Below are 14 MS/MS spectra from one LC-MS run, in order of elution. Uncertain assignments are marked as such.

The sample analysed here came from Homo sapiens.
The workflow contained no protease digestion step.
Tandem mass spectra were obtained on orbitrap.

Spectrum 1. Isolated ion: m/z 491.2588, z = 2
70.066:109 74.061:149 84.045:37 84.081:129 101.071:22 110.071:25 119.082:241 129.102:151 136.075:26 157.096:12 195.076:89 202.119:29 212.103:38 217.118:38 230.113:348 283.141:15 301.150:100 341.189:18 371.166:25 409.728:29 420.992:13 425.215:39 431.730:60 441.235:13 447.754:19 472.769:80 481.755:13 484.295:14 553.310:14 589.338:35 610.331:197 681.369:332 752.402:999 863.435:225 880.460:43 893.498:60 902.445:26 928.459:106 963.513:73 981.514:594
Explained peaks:
  74.061 a1
  84.045 imm Q-NH3
  84.081 imm K-NH3
  101.071 imm Q
  136.075 imm Y
  202.119 a2
  212.103 b2-H2O
  230.113 b2
  283.141 b3-H2O
  301.150 b3
  341.189 y6²⁺
  425.215 y3
  431.730 y8-H2O²⁺
  553.310 y4
  610.331 y5
  681.369 y6
  752.402 y7
  863.435 y8-NH3
  880.460 y8
  981.514 parent
Candidate: TQAAGKRSY - 99%
Modified residues: none; Calculated mass: 980.5039 Da; Precursor mass error: -0.9 ppm; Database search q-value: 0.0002

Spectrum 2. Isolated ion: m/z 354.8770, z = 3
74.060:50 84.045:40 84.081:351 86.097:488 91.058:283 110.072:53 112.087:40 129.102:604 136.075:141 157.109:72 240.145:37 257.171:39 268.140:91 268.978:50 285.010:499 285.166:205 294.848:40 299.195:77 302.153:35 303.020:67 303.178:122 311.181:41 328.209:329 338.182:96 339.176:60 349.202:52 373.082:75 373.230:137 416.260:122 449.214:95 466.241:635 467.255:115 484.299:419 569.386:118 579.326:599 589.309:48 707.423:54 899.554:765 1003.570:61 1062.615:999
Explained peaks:
  84.045 imm Q-NH3
  84.081 imm K-NH3
  86.097 imm L/I
  112.087 imm R-NH3
  136.075 imm Y
  257.171 a2
  268.140 b2-NH3
  285.166 b2
  299.195 b5²⁺
  328.209 a3
  338.182 y2
  339.176 b3-NH3
  349.202 parent-NH3³⁺
  449.214 y3-NH3
  466.241 y3
  484.299 b4
  579.326 y4
  707.423 y5
  1062.615 parent
Candidate: RQAKIQRY - 99%
Modified residues: none; Calculated mass: 1061.6094 Da; Precursor mass error: -0.2 ppm; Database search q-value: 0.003

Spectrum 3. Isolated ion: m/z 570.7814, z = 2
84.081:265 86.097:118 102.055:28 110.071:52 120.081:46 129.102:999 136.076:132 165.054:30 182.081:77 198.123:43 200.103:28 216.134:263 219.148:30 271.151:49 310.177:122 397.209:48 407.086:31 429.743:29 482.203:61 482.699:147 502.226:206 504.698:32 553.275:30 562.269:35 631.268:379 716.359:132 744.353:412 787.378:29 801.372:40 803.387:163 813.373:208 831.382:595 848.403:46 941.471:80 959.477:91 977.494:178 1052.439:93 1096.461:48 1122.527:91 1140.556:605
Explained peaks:
  84.081 imm K-NH3
  86.097 imm L/I
  102.055 imm E
  136.076 imm Y
  182.081 y1
  198.123 int. SK-H2O
  216.134 int. SK
  310.177 y2
  397.209 y3
  502.226 b4
  562.269 parent-NH3²⁺
  631.268 b5
  716.359 a6
  744.353 b6
  803.387 a7
  813.373 b7-H2O
  831.382 b7
  941.471 b8-H2O
  959.477 b8
  1140.556 parent
Candidate: RTEDELSKY - 99%
Modified residues: none; Calculated mass: 1139.5459 Da; Precursor mass error: +2.1 ppm; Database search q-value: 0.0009

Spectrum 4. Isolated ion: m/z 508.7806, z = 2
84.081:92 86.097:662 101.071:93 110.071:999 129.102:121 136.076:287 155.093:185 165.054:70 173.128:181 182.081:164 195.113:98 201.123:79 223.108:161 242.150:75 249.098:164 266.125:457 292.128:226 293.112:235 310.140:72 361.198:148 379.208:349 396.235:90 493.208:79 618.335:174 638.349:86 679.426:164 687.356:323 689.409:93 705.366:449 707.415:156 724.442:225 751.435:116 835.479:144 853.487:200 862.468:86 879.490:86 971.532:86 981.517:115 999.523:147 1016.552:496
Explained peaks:
  84.081 imm K-NH3
  86.097 imm L/I
  101.071 imm Q
  110.071 imm H
  136.076 imm Y
  173.128 int. SL-CO
  182.081 y1
  201.123 int. SL
  242.150 int. QI
  249.098 b2-NH3
  266.125 b2
  292.128 y2-H2O
  293.112 y2-NH3
  310.140 y2
  361.198 b3-H2O
  379.208 b3
  638.349 y5
  679.426 a6
  689.409 b6-H2O
  707.415 b6
  751.435 y6
  835.479 b7
  862.468 y7-NH3
  879.490 y7
  1016.552 parent
Candidate: HQIKSLQY - 99%
Modified residues: none; Calculated mass: 1015.5451 Da; Precursor mass error: +1.5 ppm; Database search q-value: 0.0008

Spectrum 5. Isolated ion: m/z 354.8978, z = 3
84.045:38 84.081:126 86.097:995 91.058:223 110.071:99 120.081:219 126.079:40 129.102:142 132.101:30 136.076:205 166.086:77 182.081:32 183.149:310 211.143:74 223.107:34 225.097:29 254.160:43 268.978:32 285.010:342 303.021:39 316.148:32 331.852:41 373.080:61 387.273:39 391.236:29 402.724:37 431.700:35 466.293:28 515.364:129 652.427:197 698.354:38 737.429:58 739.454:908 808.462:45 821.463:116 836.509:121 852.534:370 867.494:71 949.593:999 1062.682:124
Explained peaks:
  84.081 imm K-NH3
  86.097 imm L/I
  110.071 imm H
  132.101 y1
  183.149 a2
  211.143 b2
  225.097 int. SH
  387.273 y3
  466.293 b8²⁺
  515.364 y4
  652.427 y5
  739.454 y6
  852.534 y7
  949.593 y8
Candidate: LPISHKRVL - 99%
Modified residues: none; Calculated mass: 1061.6709 Da; Precursor mass error: +0.6 ppm; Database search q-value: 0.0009

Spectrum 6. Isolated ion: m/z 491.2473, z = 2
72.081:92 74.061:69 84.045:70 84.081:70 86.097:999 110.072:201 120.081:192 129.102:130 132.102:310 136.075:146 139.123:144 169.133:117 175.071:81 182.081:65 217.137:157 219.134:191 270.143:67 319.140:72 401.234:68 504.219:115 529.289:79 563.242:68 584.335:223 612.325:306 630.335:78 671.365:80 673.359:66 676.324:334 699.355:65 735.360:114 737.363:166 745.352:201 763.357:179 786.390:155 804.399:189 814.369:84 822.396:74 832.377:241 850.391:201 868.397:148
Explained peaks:
  86.097 imm L/I
  132.102 y1
  175.071 int. SS
  217.137 a2
  219.134 y2
  401.234 b3
  529.289 b5
  563.242 y6-H2O
  612.325 b6-CH4SO
  673.359 y7-CH4SO
  676.324 b6
  699.355 b7-CH4SO
  735.360 a7
  737.363 y7
  745.352 b7-H2O
  763.357 b7
  786.390 b8-CH4SO
  804.399 y8-CH4SO
  822.396 a8
  832.377 b8-H2O
  850.391 b8
  868.397 y8
Candidate: IMRAGM[Oxidation]SSL - 99%
Modified residues: oxidation on M6; Calculated mass: 980.4783 Da; Precursor mass error: +1.8 ppm; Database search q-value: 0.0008

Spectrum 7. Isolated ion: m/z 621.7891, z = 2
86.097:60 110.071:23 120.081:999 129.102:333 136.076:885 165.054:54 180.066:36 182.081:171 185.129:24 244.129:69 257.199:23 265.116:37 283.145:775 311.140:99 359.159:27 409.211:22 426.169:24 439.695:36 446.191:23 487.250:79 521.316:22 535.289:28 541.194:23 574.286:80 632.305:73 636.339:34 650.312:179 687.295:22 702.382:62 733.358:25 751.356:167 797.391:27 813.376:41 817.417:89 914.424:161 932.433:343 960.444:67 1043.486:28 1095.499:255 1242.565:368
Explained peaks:
  120.081 imm F
  136.076 imm Y
  182.081 y1
  244.129 int. DK
  257.199 int. KK
  265.116 y2-H2O
  283.145 a2
  311.140 b2
  359.159 int. DDK
  409.211 y6²⁺
  426.169 b3
  446.191 y3
  487.250 int. DDKK
  535.289 int. DKKY
  541.194 b4
  574.286 y4
  702.382 y5
  797.391 b6
  817.417 y6
  914.424 y7-H2O
  932.433 y7
  960.444 b7
  1043.486 b8-H2O
  1095.499 y8
  1242.565 parent
Candidate: FYDDKKYTY - 99%
Modified residues: none; Calculated mass: 1241.5605 Da; Precursor mass error: +2.6 ppm; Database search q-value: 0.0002

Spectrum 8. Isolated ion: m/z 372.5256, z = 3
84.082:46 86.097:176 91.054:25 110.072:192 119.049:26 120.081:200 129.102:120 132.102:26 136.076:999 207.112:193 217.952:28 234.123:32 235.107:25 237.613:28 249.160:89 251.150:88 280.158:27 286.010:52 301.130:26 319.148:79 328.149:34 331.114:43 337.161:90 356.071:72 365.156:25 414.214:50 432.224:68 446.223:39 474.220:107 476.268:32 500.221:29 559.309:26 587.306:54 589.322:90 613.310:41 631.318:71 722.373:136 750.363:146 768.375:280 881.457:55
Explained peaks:
  86.097 imm L/I
  110.072 imm H
  132.102 y1
  136.076 imm Y
  207.112 a2
  234.123 b4-H2O²⁺
  235.107 b2
  251.150 int. LH
  301.130 int. HY
  337.161 int. HAQ
  414.214 y3-H2O
  432.224 y3
  474.220 int. HAQH
  500.221 int. AQHY
  631.318 y5
  768.375 y6
  881.457 y7
Candidate: AYLHAQHYI - 99%
Modified residues: none; Calculated mass: 1114.5560 Da; Precursor mass error: -0.9 ppm; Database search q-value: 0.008

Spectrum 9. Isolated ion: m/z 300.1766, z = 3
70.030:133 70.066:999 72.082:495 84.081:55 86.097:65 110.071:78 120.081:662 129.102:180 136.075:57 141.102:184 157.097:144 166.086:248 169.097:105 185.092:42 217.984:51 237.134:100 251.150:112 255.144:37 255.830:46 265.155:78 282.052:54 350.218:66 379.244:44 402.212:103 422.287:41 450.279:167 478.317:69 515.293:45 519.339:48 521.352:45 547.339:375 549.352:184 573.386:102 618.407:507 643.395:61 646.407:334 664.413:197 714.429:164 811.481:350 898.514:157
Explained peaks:
  70.066 imm P
  72.082 imm V
  84.081 imm K-NH3
  86.097 imm L/I
  110.071 imm H
  120.081 imm F
  141.102 int. PA-CO
  157.097 a2
  166.086 y1
  169.097 int. PA
  185.092 b2
  237.134 int. HV
  251.150 int. IH
  265.155 y2
  350.218 int. IHV
  379.244 int. KIH
  402.212 y3
  450.279 int. AKIH
  478.317 int. KIHV
  515.293 y4
  643.395 y5
  646.407 int. PAKIHV
  714.429 y6
  811.481 y7
  898.514 parent
Candidate: SPAKIHVF - 99%
Modified residues: none; Calculated mass: 897.5072 Da; Precursor mass error: +0.8 ppm; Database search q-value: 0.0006

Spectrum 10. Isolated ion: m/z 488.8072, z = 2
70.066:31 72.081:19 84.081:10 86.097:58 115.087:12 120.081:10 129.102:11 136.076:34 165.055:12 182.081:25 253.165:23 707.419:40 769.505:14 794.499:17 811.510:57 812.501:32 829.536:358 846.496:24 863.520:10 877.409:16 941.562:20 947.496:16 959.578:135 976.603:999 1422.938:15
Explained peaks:
  84.081 imm K-NH3
  86.097 imm L/I
  120.081 imm F
  253.165 b2-NH3
  707.419 y6
  794.499 b7-NH3
  811.510 b7
  846.496 y7-NH3
  863.520 y7
  976.603 parent
Candidate: IRGSKIRF - 90%
Modified residues: none; Calculated mass: 975.5978 Da; Precursor mass error: +2.1 ppm; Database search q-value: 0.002

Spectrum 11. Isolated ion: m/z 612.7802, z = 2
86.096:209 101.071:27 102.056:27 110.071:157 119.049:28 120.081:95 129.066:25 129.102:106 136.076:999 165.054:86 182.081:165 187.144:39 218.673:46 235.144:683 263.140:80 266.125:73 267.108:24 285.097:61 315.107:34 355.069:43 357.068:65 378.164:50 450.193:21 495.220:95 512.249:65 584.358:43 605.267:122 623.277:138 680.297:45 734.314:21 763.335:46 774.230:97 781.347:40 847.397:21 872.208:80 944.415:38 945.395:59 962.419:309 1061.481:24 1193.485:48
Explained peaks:
  86.096 imm L/I
  101.071 imm Q
  102.056 imm E
  110.071 imm H
  136.076 imm Y
  182.081 y1
  235.144 a2
  263.140 b2
  266.125 int. HQ
  267.108 int. EH
  378.164 b3
  450.193 y4-H2O
  495.220 int. DLEH
  605.267 y5
  734.314 y6
  847.397 y7
  944.415 y8-H2O
  945.395 y8-NH3
  962.419 y8
  1061.481 y9
Candidate: YVDLEHQGTY - 99%
Modified residues: none; Calculated mass: 1223.5459 Da; Precursor mass error: -0.0 ppm; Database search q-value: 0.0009

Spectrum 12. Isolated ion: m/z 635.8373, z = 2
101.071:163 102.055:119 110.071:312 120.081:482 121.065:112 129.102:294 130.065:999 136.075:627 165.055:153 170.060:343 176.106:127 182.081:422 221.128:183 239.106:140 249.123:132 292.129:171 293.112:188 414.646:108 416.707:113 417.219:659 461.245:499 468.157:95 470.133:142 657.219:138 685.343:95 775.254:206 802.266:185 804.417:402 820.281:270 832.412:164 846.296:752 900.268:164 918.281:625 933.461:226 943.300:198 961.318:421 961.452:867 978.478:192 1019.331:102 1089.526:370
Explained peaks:
  102.055 imm E
  120.081 imm F
  136.075 imm Y
  182.081 y1
  221.128 a2
  249.123 b2
Candidate: FTEDNLKKLY - 60%

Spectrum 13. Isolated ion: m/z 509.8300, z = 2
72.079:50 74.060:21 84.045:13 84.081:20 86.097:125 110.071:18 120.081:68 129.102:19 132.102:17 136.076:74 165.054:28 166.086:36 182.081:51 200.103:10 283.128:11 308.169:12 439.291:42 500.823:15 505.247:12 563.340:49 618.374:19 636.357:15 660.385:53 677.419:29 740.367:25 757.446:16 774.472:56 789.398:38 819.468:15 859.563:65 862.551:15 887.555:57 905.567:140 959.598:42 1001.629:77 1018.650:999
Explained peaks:
  86.097 imm L/I
  132.102 y1
  439.291 y4
  500.823 parent-H2O²⁺
  563.340 b5-NH3
  618.374 int. PRGLPP
  677.419 b6
  757.446 b7-NH3
  774.472 b7
  859.563 a8
  862.551 y8
  887.555 b8
  1018.650 parent
Candidate: RPRGLPPLL - 99%
Modified residues: none; Calculated mass: 1017.6447 Da; Precursor mass error: +0.7 ppm; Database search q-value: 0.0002

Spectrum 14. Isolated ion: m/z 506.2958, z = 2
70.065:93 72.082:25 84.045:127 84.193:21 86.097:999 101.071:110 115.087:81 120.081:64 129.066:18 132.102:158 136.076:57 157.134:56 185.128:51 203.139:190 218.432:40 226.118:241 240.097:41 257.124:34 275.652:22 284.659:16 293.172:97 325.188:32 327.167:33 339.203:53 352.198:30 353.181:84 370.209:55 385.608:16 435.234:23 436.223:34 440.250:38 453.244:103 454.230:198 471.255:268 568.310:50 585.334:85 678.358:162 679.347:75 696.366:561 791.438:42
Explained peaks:
  70.065 imm P
  84.045 imm Q-NH3
  86.097 imm L/I
  101.071 a1
  132.102 y1
  185.128 y2-H2O
  203.139 y2
  226.118 int. PQ
  240.097 b2-NH3
  257.124 b2
  327.167 int. TPQ
  339.203 int. PQL
  352.198 b3-H2O
  353.181 b3-NH3
  370.209 b3
  440.250 int. QITP
  453.244 b4-H2O
  454.230 b4-NH3
  471.255 b4
  568.310 b5
  678.358 b6-H2O
  696.366 b6
  791.438 b7-H2O
Candidate: QQITPQLAL - 99%
Modified residues: none; Calculated mass: 1010.5760 Da; Precursor mass error: +1.0 ppm; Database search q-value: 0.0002